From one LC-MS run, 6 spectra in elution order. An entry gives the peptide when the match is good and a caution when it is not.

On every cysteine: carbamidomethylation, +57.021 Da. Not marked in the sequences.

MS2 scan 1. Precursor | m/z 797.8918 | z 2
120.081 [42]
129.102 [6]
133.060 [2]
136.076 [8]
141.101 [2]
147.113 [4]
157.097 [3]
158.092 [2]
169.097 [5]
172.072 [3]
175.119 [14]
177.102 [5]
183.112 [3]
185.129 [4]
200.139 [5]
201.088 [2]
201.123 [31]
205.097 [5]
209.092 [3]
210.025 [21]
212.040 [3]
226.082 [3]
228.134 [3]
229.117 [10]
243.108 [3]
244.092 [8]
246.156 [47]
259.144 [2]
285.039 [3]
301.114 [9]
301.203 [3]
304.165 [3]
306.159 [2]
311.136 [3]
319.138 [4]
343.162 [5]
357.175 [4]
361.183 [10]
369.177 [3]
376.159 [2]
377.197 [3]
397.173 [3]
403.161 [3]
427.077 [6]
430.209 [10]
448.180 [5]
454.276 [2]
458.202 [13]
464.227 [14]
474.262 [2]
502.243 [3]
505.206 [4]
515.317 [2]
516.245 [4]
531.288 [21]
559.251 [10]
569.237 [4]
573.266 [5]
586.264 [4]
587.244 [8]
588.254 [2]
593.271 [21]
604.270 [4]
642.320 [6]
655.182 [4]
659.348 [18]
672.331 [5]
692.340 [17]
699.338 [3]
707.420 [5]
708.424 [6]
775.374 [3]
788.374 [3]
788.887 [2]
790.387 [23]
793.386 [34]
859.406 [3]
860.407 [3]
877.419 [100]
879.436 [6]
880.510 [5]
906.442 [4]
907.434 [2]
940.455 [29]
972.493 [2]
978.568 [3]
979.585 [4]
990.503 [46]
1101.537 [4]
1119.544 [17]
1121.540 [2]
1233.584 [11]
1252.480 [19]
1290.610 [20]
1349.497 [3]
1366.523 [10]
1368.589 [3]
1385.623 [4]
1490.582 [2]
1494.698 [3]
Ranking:
- VGFGNEISMQGLDAR selected as M+1: 0.99
Formula: C67H108N20O23S | Order taken from the database: none
Annotated peaks: 120.081 (imm. F), 129.102 (a2), 157.097 (b2), 158.092 (y1-NH3), 172.072 (internal GN), 175.119 (y1), 177.102 (internal GF-CO), 183.112 (internal IS-H2O), 201.123 (internal IS), 205.097 (internal GF), 226.082 (internal NE-H2O), 229.117 (internal LD), 244.092 (internal NE), 246.156 (y2), 301.114 (internal GNE), 304.165 (b3), 319.138 (internal FGN), 357.175 (internal NEI), 361.183 (b4), 376.159 (internal GFGN), 430.209 (y8-H2O++), 448.180 (internal FGNE), 458.202 (b5-NH3), 474.262 (y4), 531.288 (y5), 586.264 (b6-H2O), 587.244 (b6-NH3), 604.270 (b6), 642.320 (y6-NH3), 659.348 (y6), 790.387 (y7), 859.406 (y8-H2O), 860.407 (y8-H2O isotope), 877.419 (y8), 972.493 (y9-H2O), 990.503 (y9), 1101.537 (y10-H2O), 1119.544 (y10), 1233.584 (b12), 1290.610 (y12), 1494.698 (y14)

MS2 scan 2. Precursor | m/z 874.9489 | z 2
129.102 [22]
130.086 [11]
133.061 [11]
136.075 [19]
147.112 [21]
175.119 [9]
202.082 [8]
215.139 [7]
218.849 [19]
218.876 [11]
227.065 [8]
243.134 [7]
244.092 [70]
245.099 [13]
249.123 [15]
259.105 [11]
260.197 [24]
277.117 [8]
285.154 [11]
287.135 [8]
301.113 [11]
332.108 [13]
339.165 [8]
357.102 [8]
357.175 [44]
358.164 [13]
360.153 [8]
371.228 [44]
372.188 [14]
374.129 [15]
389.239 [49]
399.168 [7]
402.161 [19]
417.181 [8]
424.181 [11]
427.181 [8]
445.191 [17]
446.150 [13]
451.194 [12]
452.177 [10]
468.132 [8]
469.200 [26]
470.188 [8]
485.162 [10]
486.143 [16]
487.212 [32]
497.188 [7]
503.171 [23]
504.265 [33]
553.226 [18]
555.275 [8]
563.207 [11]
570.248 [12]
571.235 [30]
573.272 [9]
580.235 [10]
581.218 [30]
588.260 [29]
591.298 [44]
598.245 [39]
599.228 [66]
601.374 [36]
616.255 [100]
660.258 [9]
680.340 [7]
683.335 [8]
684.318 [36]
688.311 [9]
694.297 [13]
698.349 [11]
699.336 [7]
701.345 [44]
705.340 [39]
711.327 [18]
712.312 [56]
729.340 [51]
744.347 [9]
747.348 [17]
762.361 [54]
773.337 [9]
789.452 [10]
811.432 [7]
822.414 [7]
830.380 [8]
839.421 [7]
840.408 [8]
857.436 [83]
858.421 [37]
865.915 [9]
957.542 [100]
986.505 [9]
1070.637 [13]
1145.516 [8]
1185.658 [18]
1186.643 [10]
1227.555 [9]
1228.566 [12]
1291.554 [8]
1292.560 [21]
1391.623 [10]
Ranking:
- EFTGQDLPASTPMIIK selected as M+1: 0.99
Formula: C78H126N18O25S | Order taken from the database: E1-F2, T3-Q5, D6-L7, P8-A9, S10-T11, P12-I14
Annotated peaks: 129.102 (y1-H2O), 130.086 (y1-NH3), 147.112 (y1), 249.123 (a2), 259.105 (b2-H2O), 260.197 (y2), 277.117 (b2), 360.153 (b3-H2O), 417.181 (b4-H2O), 601.374 (y5), 660.258 (b6-H2O), 789.452 (y7), 957.542 (y9), 1185.658 (y11), 1227.555 (b12-NH3), 1228.566 (b12-NH3 isotope)

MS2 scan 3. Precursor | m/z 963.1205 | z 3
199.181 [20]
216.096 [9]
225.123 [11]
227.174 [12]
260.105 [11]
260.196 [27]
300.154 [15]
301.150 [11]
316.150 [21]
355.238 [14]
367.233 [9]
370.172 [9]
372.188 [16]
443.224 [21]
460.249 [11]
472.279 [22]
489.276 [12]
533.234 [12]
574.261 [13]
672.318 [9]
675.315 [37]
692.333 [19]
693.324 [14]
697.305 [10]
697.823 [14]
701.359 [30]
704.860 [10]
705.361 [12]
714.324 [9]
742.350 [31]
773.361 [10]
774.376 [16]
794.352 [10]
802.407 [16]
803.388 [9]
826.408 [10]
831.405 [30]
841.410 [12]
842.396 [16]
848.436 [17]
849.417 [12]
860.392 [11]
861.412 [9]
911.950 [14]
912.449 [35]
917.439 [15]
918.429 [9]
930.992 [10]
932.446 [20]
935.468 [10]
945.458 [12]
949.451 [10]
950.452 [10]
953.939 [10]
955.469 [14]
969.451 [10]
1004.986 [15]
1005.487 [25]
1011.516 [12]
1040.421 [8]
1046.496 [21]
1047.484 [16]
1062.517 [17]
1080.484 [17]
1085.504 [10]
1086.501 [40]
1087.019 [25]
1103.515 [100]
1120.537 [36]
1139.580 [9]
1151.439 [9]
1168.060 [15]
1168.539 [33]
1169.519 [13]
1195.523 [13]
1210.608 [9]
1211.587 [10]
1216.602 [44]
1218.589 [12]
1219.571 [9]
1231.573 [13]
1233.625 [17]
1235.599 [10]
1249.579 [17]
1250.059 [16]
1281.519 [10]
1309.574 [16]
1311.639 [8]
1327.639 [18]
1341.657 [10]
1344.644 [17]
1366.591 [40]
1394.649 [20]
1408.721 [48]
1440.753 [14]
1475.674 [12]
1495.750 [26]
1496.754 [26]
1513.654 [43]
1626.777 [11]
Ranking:
- IIQSDDTSLSGNYMQIGNTGVTMAANGK selected as M+1: 0.75
- IIQSDDTSLSGNYMQ[+0.9840]IGNTGVTMAANGK: 0.10
Either deamidation, or the instrument picked a heavier isotope.
Annotated peaks, taking the likeliest candidate: 199.181 (a2), 227.174 (b2), 301.150 (y3-NH3), 355.238 (b3), 372.188 (y4-NH3), 443.224 (y5-NH3), 460.249 (y5), 574.261 (y6-NH3), 672.318 (b6), 675.315 (y7-NH3), 692.333 (y7), 773.361 (b7), 774.376 (y8-NH3), 831.405 (y9-NH3), 842.396 (b8-H2O), 848.436 (y9), 860.392 (b8), 932.446 (y10-NH3), 955.469 (b9-H2O), 1004.986 (y20-H2O++), 1005.487 (y20-NH3++), 1046.496 (y11-NH3), 1103.515 (y12-NH3), 1120.537 (y12), 1216.602 (y13-NH3), 1231.573 (b12), 1233.625 (y13), 1344.644 (y14-NH3), 1394.649 (b13), 1475.674 (y15-NH3)

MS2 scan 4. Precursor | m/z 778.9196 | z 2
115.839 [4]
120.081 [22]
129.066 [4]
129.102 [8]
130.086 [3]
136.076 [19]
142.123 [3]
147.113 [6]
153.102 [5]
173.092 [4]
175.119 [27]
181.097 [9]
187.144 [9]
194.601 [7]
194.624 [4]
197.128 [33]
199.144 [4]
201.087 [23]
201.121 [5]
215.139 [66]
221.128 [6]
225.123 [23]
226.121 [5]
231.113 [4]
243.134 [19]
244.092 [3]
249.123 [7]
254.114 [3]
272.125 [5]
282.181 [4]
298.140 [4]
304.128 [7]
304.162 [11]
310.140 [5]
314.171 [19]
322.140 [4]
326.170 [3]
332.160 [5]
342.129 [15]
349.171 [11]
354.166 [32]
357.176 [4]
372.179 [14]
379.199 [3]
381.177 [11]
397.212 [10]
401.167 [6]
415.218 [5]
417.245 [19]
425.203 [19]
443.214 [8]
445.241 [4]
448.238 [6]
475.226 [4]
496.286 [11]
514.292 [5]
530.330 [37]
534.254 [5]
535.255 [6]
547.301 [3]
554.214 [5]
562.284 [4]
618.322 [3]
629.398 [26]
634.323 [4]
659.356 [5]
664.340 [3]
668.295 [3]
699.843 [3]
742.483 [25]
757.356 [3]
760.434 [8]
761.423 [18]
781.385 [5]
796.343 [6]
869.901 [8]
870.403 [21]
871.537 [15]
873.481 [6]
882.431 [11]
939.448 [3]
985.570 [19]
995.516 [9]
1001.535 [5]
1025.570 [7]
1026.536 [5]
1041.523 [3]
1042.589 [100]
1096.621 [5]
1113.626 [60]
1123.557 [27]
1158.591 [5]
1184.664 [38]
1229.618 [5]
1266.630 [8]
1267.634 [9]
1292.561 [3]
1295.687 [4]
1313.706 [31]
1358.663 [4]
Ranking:
- EIEAAGNELVLLER selected as M+1: 0.99
Formula: C67H114N18O24 | Order taken from the database: E1-I2, N7-E8
Annotated peaks: 129.066 (internal AG), 173.092 (internal EA-CO), 175.119 (y1), 201.087 (internal EA), 215.139 (a2), 225.123 (b2-H2O), 243.134 (b2), 244.092 (internal NE), 254.114 (internal EAA-H2O), 272.125 (internal EAA), 304.162 (y2), 314.171 (internal IEA), 354.166 (b3-H2O), 357.176 (internal NEL), 372.179 (b3), 415.218 (a4), 417.245 (y3), 425.203 (b4-H2O), 443.214 (b4), 530.330 (y4), 629.398 (y5), 668.295 (b7-NH3), 742.483 (y6), 796.343 (b8-H2O), 985.570 (y8), 1025.570 (y9-NH3), 1042.589 (y9), 1113.626 (y10), 1184.664 (y11), 1295.687 (y12-H2O), 1313.706 (y12)

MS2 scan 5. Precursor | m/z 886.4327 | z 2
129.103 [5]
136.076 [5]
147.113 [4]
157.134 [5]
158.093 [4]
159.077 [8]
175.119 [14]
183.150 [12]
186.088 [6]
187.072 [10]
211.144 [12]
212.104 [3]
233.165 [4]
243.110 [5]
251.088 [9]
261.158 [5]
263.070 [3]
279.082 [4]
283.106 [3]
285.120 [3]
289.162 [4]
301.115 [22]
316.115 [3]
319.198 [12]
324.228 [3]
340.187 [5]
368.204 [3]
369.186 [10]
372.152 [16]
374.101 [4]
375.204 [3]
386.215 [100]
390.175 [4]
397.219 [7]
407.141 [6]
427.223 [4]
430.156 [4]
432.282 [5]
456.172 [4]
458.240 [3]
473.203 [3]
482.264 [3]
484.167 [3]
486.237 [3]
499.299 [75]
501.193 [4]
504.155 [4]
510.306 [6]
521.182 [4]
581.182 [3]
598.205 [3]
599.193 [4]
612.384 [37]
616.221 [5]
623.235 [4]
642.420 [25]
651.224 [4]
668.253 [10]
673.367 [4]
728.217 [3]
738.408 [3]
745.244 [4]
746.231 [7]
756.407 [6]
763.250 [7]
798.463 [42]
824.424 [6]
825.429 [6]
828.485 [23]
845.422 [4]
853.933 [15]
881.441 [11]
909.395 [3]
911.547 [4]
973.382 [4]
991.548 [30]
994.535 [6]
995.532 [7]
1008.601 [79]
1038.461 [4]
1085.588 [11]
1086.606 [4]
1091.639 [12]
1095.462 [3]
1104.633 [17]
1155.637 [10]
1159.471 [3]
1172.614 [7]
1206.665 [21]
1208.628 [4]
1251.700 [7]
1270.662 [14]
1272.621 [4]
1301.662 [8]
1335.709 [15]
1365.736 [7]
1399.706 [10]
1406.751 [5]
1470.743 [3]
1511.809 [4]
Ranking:
- DANAEDM[+15.9949]PLWILPNR selected as M+1: 0.99
Formula: C77H119N21O25S | Order taken from the database: D1-A2
Annotated peaks: 158.093 (y1-NH3), 159.077 (a2), 175.119 (y1), 183.150 (internal PL-CO), 186.088 (internal AN), 187.072 (b2), 211.144 (internal PL), 212.104 (internal PN), 263.070 (internal DM[+15.9949]), 283.106 (b3-H2O), 289.162 (y2), 301.115 (b3), 316.115 (internal AED), 324.228 (internal ILP), 368.204 (y3-H2O), 369.186 (y3-NH3), 372.152 (b4), 386.215 (y3), 430.156 (internal NAED), 473.203 (a5), 484.167 (b5-NH3), 499.299 (y4), 501.193 (b5), 510.306 (internal PLWI), 598.205 (b6-H2O), 599.193 (b6-NH3), 612.384 (y5), 616.221 (b6), 745.244 (b7-H2O), 746.231 (b7-NH3), 763.250 (b7), 798.463 (y6), 853.933 (precursor-CH4SO++), 909.395 (b9-CH4SO), 911.547 (y7), 1008.601 (y8), 1091.639 (y9-CH4SO), 1155.637 (y9), 1159.471 (b10), 1206.665 (y10-CH4SO), 1270.662 (y10), 1335.709 (y11-CH4SO), 1399.706 (y11), 1406.751 (y12-CH4SO), 1470.743 (y12)

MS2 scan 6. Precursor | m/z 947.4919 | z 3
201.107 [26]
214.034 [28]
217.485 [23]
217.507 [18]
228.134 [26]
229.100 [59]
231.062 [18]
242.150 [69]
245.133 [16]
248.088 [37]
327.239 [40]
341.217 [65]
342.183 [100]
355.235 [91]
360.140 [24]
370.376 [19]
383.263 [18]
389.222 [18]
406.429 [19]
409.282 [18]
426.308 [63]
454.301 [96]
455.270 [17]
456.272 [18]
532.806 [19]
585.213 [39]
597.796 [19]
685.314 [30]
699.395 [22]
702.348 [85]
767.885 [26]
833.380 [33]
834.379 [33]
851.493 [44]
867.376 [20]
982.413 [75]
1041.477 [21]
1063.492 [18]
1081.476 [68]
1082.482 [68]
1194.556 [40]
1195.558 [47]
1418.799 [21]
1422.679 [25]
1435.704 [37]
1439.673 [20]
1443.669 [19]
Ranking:
- AGIIVPATQPENEDVLMLIMPMLLND selected as M+3: 0.90
Formula: C125H209N29O39S3 | Order taken from the database: A1-I3, P6-Q9, P10-D14, V15-I19, P21-L24, N25-D26
Annotated peaks: 231.062 (y2-NH3), 242.150 (b3), 248.088 (y2), 327.239 (a4), 341.217 (internal LLN), 342.183 (internal IMP), 355.235 (b4), 360.140 (internal MPM), 383.263 (internal GIIV), 426.308 (a5), 454.301 (b5), 455.270 (internal LIMP), 585.213 (internal PENED), 685.314 (y6-NH3), 702.348 (y6), 833.380 (y7), 834.379 (y7 isotope), 851.493 (b9), 1435.704 (b14)

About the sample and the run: Source organism: Segatella baroniae B14. Conditions of this sample: strain: B14; material: cells; medium: M2-B. The digesting enzyme was trypsin. Acquisition details: instrument Q Exactive HF, fragmentation HCD.